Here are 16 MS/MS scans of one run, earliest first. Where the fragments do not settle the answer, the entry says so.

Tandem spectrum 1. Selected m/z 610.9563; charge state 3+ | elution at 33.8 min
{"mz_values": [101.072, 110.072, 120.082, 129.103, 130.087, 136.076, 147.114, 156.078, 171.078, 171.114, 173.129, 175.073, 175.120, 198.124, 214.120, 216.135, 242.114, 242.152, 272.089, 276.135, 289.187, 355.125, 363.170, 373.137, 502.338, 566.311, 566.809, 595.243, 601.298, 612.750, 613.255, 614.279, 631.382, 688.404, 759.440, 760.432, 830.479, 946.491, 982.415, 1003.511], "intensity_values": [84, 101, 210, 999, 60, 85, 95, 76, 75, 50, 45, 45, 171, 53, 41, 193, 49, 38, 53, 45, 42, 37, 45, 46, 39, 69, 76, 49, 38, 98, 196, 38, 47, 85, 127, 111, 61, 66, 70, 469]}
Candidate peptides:
1. QSFQLGTTNNNNHNNK (prob. 60%)
Assignments:
- 101.072: a1
- 110.072: immonium H
- 120.082: immonium F
- 129.103: y1-H2O
- 130.087: y1-NH3
- 147.114: y1
- 363.170: b3
- 614.279: y11++

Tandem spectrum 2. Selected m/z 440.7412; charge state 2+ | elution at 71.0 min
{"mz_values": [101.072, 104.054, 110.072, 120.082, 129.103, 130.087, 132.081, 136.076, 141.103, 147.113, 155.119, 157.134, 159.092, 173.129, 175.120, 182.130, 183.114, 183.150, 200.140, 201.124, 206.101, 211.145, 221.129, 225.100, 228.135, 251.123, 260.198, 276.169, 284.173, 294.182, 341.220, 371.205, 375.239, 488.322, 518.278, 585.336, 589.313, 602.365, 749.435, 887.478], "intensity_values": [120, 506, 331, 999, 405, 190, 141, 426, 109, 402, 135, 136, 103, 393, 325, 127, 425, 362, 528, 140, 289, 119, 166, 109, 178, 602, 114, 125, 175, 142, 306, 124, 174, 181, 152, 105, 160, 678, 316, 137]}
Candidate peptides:
1. MFNLVTR (prob. 99%)
Modifications: none
Calculated monoisotopic mass: 879.4637 Da
Assignments:
- 104.054: immonium M
- 120.082: immonium F
- 175.120: y1
- 251.123: a2
- 276.169: y2
- 375.239: y3
- 488.322: y4
- 585.336: y5-NH3
- 602.365: y5
- 749.435: y6

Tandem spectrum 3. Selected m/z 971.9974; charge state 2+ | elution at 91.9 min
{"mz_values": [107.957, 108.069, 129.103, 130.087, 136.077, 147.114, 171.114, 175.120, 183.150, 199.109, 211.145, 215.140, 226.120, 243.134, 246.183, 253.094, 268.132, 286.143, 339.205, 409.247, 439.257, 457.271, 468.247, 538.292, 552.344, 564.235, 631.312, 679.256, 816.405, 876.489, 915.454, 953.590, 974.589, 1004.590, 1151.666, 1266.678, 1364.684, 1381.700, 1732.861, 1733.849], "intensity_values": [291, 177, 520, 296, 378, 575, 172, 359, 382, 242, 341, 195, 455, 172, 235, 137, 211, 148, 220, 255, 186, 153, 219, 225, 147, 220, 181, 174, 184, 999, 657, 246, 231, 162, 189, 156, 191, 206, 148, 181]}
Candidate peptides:
1. IPTSYDDFKPQIEYVK (prob. 99%)
Modifications: none
Calculated monoisotopic mass: 1941.9724 Da
Assignments:
- 129.103: y1-H2O
- 130.087: y1-NH3
- 136.077: immonium Y
- 147.114: y1
- 171.114: PT-CO internal
- 183.150: a2
- 199.109: PT internal
- 211.145: b2
- 215.140: IE-CO internal
- 226.120: PQ internal
- 243.134: IE internal
- 246.183: y2
- 268.132: PTS-H2O internal
- 286.143: PTS internal
- 339.205: PQI internal
- 409.247: y3
- 468.247: PQIE internal
- 538.292: y4
- 564.235: PTSYD internal
- 631.312: PQIEY internal
- 679.256: PTSYDD internal
- 816.405: y13++
- 876.489: y7
- 915.454: y15++
- 1004.590: y8
- 1151.666: y9
- 1266.678: y10
- 1364.684: y11-NH3
- 1381.700: y11
- 1732.861: y14

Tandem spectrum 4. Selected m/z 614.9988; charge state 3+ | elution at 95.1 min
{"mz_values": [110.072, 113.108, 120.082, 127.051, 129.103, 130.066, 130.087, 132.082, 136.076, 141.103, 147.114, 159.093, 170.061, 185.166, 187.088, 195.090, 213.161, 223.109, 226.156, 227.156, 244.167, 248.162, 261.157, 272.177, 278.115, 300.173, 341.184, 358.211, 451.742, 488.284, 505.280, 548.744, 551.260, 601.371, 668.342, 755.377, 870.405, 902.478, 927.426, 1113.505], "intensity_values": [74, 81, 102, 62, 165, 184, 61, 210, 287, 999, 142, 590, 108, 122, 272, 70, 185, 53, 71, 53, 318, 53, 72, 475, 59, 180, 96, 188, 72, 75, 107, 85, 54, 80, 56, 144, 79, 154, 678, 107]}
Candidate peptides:
1. GHLENISYNTLIGAVNK (prob. 90%)
Modifications: none
Calculated monoisotopic mass: 1841.9636 Da
Assignments:
- 110.072: immonium H
- 129.103: y1-H2O
- 130.087: y1-NH3
- 136.076: immonium Y
- 147.114: y1
- 195.090: b2
- 261.157: y2
- 488.284: y5
- 551.260: b5
- 601.371: y6

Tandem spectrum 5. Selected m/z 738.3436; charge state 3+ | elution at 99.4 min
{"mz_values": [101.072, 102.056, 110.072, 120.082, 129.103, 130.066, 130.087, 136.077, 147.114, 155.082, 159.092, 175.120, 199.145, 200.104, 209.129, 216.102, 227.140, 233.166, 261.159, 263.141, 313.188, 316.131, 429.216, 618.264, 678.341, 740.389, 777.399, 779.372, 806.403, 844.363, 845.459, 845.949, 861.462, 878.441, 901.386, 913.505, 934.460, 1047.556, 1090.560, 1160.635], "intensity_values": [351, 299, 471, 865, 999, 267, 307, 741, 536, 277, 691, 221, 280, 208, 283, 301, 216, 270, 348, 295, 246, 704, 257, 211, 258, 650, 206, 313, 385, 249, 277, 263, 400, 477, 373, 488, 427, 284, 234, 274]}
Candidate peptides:
1. DVGPWRDPEFIGPEGEC(cam)PR (prob. 60%)
Assignments:
- 102.056: immonium E
- 120.082: immonium F
- 159.092: immonium W
- 175.120: y1
- 618.264: y5
- 844.363: y7
- 901.386: y8
Likely interfering peptide: WELLQQVDTSTR, 2+, precursor 738.38. Ions: b2 316.131, b3 429.216, y6 678.341, y7 806.403, y8 934.460

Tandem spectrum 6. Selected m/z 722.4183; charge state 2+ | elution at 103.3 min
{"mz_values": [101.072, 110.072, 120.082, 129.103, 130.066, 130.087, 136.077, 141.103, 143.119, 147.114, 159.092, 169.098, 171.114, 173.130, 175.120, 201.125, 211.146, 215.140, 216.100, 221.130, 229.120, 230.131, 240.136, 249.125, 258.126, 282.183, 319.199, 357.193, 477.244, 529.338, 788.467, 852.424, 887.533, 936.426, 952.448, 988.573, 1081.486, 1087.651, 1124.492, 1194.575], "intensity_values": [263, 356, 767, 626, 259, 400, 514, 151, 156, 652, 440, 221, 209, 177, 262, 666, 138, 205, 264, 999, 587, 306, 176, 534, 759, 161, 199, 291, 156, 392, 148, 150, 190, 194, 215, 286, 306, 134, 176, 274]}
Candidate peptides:
1. WAVVTSGTLPLATK (prob. 99%)
Modifications: none
Calculated monoisotopic mass: 1442.8133 Da
Assignments:
- 129.103: y1-H2O
- 130.087: y1-NH3
- 147.114: y1
- 159.092: immonium W
- 230.131: a2
- 258.126: b2
- 282.183: PLA internal
- 319.199: y3
- 357.193: b3
- 529.338: y5
- 887.533: y9
- 988.573: y10
- 1087.651: y11

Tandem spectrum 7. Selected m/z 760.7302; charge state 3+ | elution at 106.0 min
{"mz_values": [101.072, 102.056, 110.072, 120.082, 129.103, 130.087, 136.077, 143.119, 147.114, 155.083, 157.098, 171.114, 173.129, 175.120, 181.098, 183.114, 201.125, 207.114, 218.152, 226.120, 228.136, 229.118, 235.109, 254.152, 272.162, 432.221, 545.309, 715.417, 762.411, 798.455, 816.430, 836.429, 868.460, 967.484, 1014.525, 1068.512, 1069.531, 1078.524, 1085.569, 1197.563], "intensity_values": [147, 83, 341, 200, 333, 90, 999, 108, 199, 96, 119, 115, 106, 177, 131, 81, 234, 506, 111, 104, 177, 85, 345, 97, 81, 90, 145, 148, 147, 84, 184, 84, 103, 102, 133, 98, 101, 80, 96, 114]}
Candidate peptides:
1. AYISIAVHGEGLNSPNYYLAK (prob. 90%)
Modifications: none
Calculated monoisotopic mass: 2279.1586 Da
Assignments:
- 102.056: immonium E
- 110.072: immonium H
- 129.103: y1-H2O
- 130.087: y1-NH3
- 136.077: immonium Y
- 143.119: AV-CO internal
- 147.114: y1
- 171.114: AV internal
- 201.125: y2-NH3
- 207.114: a2
- 218.152: y2
- 228.136: LN internal
- 235.109: b2
- 254.152: SIA-H2O internal
- 272.162: SIA internal
- 868.460: y7
- 1014.525: y19-H2O++
- 1069.531: y9

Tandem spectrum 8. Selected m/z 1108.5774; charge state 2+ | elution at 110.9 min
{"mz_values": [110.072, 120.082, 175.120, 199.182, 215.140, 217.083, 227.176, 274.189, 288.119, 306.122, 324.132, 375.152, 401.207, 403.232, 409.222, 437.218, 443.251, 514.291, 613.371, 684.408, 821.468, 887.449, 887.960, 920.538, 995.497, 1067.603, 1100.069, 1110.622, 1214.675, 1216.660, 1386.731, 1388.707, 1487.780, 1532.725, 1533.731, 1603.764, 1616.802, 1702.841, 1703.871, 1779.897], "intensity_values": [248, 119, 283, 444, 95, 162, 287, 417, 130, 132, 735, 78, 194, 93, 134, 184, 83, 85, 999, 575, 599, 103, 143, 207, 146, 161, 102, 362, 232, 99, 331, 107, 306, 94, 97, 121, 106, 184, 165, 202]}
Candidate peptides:
1. IITDASQTGDFFVHAPIEVR (prob. 99%)
Modifications: none
Calculated monoisotopic mass: 2215.1273 Da
Assignments:
- 110.072: immonium H
- 120.082: immonium F
- 175.120: y1
- 199.182: a2
- 215.140: IT internal
- 217.083: TD internal
- 227.176: b2
- 274.189: y2
- 288.119: TDA internal
- 375.152: TDAS internal
- 401.207: ITDA internal
- 403.232: y3
- 443.251: b4
- 514.291: b5
- 613.371: y5
- 684.408: y6
- 821.468: y7
- 887.449: b9
- 920.538: y8
- 995.497: y18++
- 1067.603: y9
- 1100.069: precursor-NH3++
- 1214.675: y10
- 1386.731: y12
- 1487.780: y13
- 1603.764: b15

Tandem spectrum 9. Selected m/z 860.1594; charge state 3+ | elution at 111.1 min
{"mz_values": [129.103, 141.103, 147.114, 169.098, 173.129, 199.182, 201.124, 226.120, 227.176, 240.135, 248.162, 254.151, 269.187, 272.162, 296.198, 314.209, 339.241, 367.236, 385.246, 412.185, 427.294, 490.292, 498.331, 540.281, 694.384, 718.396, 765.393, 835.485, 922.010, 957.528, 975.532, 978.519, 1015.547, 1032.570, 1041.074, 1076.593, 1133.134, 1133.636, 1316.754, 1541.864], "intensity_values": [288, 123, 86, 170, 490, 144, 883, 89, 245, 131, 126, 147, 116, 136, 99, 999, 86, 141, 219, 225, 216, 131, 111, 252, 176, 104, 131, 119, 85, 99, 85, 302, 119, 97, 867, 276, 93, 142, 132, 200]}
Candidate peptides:
1. SLLLAPAAGDKPQPIKPYIDELTK (prob. 99%)
Modifications: none
Calculated monoisotopic mass: 2577.4418 Da
Assignments:
- 129.103: y1-H2O
- 141.103: AP-CO internal
- 147.114: y1
- 169.098: AP internal
- 173.129: a2
- 199.182: LL-CO internal
- 201.124: b2
- 226.120: PQ internal
- 227.176: LL internal
- 240.135: APA internal
- 248.162: y2
- 296.198: b3-H2O
- 314.209: b3
- 339.241: PIK internal
- 412.185: PAAGD internal
- 427.294: b4
- 490.292: y4
- 498.331: b5
- 540.281: PAAGDK internal
- 718.396: y6
- 835.485: y14++
- 978.519: y8
- 1041.074: y19++
- 1076.593: y20++
- 1133.134: y21++
- 1133.636: y21++ M+1
- 1316.754: y11
- 1541.864: y13

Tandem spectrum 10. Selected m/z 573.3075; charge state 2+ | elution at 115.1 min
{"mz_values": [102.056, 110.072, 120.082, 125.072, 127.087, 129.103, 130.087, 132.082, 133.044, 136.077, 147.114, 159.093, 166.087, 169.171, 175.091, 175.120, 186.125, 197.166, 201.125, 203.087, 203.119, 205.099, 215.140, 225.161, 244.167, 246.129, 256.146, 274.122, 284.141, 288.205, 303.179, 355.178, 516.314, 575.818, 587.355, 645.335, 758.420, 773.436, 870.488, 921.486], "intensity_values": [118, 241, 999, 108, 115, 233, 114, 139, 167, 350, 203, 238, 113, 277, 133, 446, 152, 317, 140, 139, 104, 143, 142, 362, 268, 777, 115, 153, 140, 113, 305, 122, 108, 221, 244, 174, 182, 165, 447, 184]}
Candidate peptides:
1. QSLWDLDIR (prob. 55%)
Assignments:
- 159.093: immonium W
- 175.120: y1
- 288.205: y2
- 516.314: y4

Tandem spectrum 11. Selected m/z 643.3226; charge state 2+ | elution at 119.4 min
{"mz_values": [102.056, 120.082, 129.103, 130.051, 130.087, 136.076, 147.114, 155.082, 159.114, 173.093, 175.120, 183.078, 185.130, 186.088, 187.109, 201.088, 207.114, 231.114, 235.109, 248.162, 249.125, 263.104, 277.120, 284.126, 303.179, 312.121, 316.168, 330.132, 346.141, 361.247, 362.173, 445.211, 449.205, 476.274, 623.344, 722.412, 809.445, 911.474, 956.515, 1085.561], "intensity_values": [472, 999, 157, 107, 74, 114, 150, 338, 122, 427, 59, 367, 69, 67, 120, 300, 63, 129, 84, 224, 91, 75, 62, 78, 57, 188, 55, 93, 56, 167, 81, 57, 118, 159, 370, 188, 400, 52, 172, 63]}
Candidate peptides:
1. EAEFSVFDLTK (prob. 99%)
Modifications: none
Calculated monoisotopic mass: 1284.6238 Da
Assignments:
- 102.056: a1
- 120.082: immonium F
- 129.103: y1-H2O
- 130.087: y1-NH3
- 147.114: y1
- 159.114: SV-CO internal
- 173.093: a2
- 183.078: b2-H2O
- 187.109: SV internal
- 201.088: b2
- 207.114: FS-CO internal
- 235.109: FS internal
- 248.162: y2
- 249.125: EF-CO internal
- 263.104: FD internal
- 277.120: EF internal
- 312.121: b3-H2O
- 330.132: b3
- 361.247: y3
- 362.173: VFD internal
- 449.205: SVFD internal
- 476.274: y4
- 623.344: y5
- 722.412: y6
- 809.445: y7
- 956.515: y8
- 1085.561: y9

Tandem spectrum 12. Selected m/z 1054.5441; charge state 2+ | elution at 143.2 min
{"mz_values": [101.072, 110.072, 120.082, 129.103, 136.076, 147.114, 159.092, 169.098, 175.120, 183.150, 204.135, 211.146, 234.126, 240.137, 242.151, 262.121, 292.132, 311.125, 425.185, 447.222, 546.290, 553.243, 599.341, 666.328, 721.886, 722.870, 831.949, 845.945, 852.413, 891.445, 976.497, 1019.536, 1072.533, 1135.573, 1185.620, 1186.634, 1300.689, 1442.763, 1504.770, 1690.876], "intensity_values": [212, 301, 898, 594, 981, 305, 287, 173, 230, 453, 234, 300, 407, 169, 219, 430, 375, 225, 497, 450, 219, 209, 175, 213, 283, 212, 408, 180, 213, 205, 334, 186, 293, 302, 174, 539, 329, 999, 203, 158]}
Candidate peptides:
1. NFYQLPPLPSSDLNEFVK (prob. 90%)
Modifications: none
Calculated monoisotopic mass: 2107.0626 Da
Assignments:
- 101.072: immonium Q
- 120.082: immonium F
- 129.103: y1-H2O
- 136.076: immonium Y
- 147.114: y1
- 183.150: LP-CO internal
- 211.146: LP internal
- 234.126: a2
- 242.151: QL internal
- 262.121: b2
- 292.132: YQ internal
- 425.185: b3
- 553.243: b4
- 666.328: b5
- 721.886: y13++
- 1135.573: y10
- 1442.763: y13

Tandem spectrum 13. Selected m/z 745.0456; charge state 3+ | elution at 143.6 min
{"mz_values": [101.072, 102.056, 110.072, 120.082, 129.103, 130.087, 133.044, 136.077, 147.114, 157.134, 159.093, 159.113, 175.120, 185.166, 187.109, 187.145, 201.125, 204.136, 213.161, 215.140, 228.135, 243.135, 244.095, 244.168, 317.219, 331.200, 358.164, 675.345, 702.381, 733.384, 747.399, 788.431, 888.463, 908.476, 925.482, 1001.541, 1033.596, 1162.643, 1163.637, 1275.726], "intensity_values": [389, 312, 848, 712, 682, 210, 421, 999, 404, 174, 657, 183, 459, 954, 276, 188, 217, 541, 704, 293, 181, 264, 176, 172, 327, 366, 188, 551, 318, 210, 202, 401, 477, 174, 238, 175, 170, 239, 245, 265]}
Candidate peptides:
1. LAC(cam)SVLNAAC(cam)TALWNDGVIGK (prob. 90%)
Modifications: carbamidomethylation on C3 and carbamidomethylation on C10
Calculated monoisotopic mass: 2232.1031 Da
Assignments:
- 129.103: y1-H2O
- 130.087: y1-NH3
- 133.044: immonium C(cam)
- 147.114: y1
- 157.134: a2
- 159.093: immonium W
- 159.113: y3++
- 187.109: y2-NH3
- 204.136: y2
- 317.219: y3
- 702.381: y7
- 888.463: y8
- 1001.541: y9

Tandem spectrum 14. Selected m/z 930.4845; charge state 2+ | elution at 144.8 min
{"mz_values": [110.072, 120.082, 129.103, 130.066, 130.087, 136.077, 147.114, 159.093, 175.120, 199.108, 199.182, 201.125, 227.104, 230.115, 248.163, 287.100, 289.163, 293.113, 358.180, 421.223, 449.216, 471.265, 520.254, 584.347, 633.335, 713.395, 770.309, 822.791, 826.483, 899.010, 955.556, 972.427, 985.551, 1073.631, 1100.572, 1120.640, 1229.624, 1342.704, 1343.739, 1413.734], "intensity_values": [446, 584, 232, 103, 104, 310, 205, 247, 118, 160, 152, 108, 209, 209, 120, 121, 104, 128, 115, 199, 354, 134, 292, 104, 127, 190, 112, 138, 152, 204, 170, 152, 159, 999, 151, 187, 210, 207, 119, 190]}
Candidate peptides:
1. GDNWTNVPPYILELTK (prob. 90%)
Modifications: none
Calculated monoisotopic mass: 1858.9465 Da
Assignments:
- 129.103: y1-H2O
- 130.087: y1-NH3
- 136.077: immonium Y
- 147.114: y1
- 159.093: immonium W
- 248.163: y2
- 287.100: b3
- 584.347: PPYIL internal
- 770.309: b7-NH3
- 1073.631: y9

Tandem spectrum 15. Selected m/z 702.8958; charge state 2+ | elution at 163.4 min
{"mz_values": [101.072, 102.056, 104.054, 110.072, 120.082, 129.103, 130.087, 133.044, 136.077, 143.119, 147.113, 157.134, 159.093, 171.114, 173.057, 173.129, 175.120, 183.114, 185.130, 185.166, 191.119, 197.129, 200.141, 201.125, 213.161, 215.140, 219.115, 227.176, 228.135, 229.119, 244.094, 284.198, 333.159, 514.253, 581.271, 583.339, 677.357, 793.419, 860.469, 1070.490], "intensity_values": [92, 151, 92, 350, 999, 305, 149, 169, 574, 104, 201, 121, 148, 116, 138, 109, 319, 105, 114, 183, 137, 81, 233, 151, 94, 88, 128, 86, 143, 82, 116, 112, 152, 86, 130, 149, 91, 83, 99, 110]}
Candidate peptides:
1. FANLVDLVDAISK (prob. 90%)
Modifications: none
Calculated monoisotopic mass: 1403.7660 Da
Assignments:
- 120.082: immonium F
- 129.103: y1-H2O
- 130.087: y1-NH3
- 147.113: y1
- 191.119: a2
- 219.115: b2
- 333.159: b3
- 860.469: y8

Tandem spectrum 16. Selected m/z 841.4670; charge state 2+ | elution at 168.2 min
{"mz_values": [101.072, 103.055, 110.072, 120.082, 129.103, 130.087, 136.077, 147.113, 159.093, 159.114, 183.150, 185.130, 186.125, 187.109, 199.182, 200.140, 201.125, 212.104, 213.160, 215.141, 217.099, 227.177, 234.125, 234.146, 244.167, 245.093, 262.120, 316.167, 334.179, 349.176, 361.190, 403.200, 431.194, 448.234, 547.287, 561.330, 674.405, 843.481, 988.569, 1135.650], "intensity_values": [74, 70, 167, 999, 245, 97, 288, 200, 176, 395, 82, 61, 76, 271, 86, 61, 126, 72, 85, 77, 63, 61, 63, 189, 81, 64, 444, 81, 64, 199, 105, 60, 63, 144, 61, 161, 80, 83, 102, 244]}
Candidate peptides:
1. SVFNVFNSLILVDSK (prob. 99%)
Modifications: none
Calculated monoisotopic mass: 1680.9087 Da
Assignments:
- 120.082: immonium F
- 129.103: y1-H2O
- 130.087: y1-NH3
- 147.113: y1
- 159.114: a2
- 187.109: b2
- 199.182: LI-CO internal
- 201.125: SL internal
- 213.160: LV internal
- 227.177: LI internal
- 234.125: FN-CO internal
- 234.146: y2
- 262.120: FN internal
- 316.167: b3-H2O
- 334.179: b3
- 349.176: y3
- 361.190: VFN internal
- 431.194: b4-NH3
- 448.234: y4
- 547.287: b5
- 561.330: y5
- 674.405: y6
- 988.569: y9
- 1135.650: y10

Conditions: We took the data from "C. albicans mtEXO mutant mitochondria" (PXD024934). The sample analysed here came from Candida albicans. Experimental condition: material: isolated mitochondria; extract: FASP trypsin digest. Proteins were subjected to digestion with trypsin. Data were collected with HCD fragmentation on LTQ Orbitrap Elite.